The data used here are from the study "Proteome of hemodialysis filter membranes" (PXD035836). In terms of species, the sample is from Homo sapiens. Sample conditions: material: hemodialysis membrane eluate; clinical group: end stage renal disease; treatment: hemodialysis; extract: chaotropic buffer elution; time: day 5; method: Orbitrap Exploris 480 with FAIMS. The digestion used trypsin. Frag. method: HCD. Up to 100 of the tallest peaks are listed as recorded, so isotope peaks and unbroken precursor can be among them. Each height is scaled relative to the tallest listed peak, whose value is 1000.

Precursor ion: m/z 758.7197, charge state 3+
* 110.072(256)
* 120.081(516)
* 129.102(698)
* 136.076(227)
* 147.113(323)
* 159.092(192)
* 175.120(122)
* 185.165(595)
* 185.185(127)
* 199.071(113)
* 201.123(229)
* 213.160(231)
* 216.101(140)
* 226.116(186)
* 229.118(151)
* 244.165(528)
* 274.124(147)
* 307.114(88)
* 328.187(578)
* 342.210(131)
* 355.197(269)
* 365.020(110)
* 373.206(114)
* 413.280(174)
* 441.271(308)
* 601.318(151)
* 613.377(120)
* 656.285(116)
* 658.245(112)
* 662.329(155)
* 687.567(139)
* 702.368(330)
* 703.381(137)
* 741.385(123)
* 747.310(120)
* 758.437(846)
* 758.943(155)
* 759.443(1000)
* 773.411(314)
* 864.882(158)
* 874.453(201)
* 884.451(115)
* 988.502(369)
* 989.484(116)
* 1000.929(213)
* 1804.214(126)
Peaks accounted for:
147.113: y1 +K
244.165: y2 +P
373.206: y3 +E
601.318: y5 +EV
702.368: y6 +T
773.411: y7 +A
874.453: y8 +T
988.502: y9 +N
213.160: b2 +IV
328.187: b3 +D
441.271: b4 +I
129.102: y1-H2O
355.197: y3-H2O
185.165: a2
201.123: int. DI-CO
229.118: int. DI
Match: IVDIIDTTGSGDVNTATEVEPK, 0.99
Modified residues: none
Formula: C96H160N24O39
Error: +4.3 ppm
Cleavages seen: 11 of 21